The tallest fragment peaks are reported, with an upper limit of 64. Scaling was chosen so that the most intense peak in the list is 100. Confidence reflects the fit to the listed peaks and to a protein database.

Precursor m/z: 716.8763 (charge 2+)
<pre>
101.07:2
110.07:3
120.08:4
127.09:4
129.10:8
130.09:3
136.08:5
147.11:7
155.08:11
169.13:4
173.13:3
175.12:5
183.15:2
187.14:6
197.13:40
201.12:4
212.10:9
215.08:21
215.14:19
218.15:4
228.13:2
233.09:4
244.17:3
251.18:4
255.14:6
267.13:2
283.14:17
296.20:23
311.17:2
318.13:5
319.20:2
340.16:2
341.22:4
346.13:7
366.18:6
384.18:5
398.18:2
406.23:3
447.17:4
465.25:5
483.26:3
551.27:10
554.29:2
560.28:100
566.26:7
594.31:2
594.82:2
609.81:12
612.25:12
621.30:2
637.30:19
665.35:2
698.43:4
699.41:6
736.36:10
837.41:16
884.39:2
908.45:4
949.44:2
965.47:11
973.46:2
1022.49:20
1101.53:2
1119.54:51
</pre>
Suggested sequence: LTVPGGATVAC[Carbamidomethyl]STAK
ID confidence: high
Alternatives: nothing close
Monoisotopic mass: 1431.7392 Da; Precursor error: -0.8 ppm; Bond coverage: 13 of 14; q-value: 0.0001
Assignments: 127.09 int. PG-CO, 129.10 y1-H2O, 130.09 y1-NH3, 147.11 y1, 155.08 int. PG, 187.14 a2, 197.13 b2-H2O, 201.12 y2-NH3, 212.10 int. PGG, 215.14 b2, 218.15 y2, 283.14 int. PGGA, 296.20 b3-H2O, 311.17 int. VPGG, 319.20 y3, 384.18 int. PGGAT, 406.23 y4, 551.27 y12-H2O 2+, 560.28 y12 2+, 566.26 y5, 609.81 y13 2+, 637.30 y6, 736.36 y7, 837.41 y8, 908.45 y9, 965.47 y10, 1022.49 y11, 1101.53 y12-H2O, 1119.54 y12

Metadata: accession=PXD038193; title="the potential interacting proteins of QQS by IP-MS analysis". The sample is from Arabidopsis thaliana. The enzyme used for digestion was trypsin. MS instrument: LTQ | fragmentation: HCD.